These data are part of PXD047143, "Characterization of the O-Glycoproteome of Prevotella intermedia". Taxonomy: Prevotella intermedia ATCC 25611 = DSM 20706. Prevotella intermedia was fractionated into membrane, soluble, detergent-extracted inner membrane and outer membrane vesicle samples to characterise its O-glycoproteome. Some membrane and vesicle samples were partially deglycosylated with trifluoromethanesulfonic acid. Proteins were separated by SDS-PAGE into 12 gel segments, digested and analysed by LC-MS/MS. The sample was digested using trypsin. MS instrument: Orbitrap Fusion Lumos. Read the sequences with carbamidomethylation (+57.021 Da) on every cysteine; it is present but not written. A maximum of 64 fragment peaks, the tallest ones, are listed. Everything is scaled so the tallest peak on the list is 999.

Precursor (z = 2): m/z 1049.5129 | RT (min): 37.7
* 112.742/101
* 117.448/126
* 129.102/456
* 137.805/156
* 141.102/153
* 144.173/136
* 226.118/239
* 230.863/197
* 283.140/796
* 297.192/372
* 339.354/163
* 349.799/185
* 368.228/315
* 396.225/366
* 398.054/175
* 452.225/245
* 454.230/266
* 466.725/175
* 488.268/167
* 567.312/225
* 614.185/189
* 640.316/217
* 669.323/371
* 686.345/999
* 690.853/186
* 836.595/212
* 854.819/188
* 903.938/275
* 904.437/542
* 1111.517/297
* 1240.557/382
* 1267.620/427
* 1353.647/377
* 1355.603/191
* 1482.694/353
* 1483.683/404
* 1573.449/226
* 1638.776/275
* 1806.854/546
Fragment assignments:
452.225 → y3 +NYR
1111.517 → y8
1240.557 → y9 +E
1353.647 → y10 +I
1482.694 → y11 +E
1638.776 → y13 +GV
1806.854 → y15 +PA
903.938 → y15 2+
226.118 → PAG internal
297.192 → KPA internal
454.230 → PAGVE internal
567.312 → PAGVEI internal
904.437 → y15 2+ 13C
Peptide call: YKPAGVEIENETW(ox)LNYR
Probability correct: 0.35
Neutral mass: 2097.011 Da